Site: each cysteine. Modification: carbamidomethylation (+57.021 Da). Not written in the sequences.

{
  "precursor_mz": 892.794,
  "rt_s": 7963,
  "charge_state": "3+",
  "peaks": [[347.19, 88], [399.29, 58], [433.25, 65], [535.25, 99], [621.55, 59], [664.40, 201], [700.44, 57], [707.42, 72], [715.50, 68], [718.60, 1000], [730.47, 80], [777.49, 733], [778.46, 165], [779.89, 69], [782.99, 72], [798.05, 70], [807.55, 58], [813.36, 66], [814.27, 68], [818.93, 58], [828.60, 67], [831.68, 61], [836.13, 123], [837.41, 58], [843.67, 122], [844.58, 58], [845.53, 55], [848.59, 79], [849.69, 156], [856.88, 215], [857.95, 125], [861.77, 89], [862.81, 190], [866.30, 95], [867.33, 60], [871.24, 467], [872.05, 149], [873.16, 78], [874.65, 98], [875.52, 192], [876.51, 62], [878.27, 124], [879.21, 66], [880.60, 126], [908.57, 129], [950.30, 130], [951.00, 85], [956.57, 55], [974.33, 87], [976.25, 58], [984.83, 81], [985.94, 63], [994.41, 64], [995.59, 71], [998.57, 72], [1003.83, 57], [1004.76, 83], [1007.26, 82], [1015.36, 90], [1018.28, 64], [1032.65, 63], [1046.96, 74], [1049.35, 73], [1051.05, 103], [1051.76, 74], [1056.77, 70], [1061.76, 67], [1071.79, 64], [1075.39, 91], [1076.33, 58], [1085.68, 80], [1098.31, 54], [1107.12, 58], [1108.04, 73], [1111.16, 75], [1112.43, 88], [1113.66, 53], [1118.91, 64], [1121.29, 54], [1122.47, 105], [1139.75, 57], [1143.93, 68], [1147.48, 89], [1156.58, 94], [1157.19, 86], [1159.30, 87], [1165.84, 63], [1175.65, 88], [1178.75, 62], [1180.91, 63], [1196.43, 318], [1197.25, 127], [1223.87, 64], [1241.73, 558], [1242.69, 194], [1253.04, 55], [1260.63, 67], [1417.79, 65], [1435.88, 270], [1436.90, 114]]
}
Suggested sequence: [Carbamyl]-LEIKPSADSGAEPYGDLIIETSSLK
Reliability: leaning, 75%
Not ruled out: anything else, doubtful, 25%
Measured neutral mass: 2675.360 Da
Ions assigned: 347.19 (y3), 399.29 (b3), 535.25 (y5), 621.55 (b12++), 664.40 (y6), 718.60 (y13++), 777.49 (y7), 778.46 (y7 M+1), 779.89 (b15++), 782.99 (y14++), 837.41 (b16++), 880.60 (b8-NH3), 1003.83 (y9), 1007.26 (b19++), 1071.79 (b20++), 1075.39 (y21++), 1112.43 (b11), 1122.47 (b21++), 1139.75 (y22++), 1165.84 (b22++), 1175.65 (y11), 1196.43 (y23++), 1241.73 (b12), 1242.69 (b12 M+1), 1435.88 (y13), 1436.90 (y13 M+1)

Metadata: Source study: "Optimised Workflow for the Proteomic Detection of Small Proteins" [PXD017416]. The sample analysed here came from Bacillus subtilis subsp. subtilis str. 168. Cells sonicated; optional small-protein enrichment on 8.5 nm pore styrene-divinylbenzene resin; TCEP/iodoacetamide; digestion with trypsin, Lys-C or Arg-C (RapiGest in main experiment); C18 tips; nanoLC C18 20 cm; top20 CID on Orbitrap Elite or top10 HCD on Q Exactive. Conditions of this sample: strain: 168 trp+; material: cells; extract: Lys-C digest; method: LTQ Orbitrap Elite, CID. The protein sample was treated with trypsin for digestion. Fragmentation method: CID. Fragment tolerance: 0.5 m/z.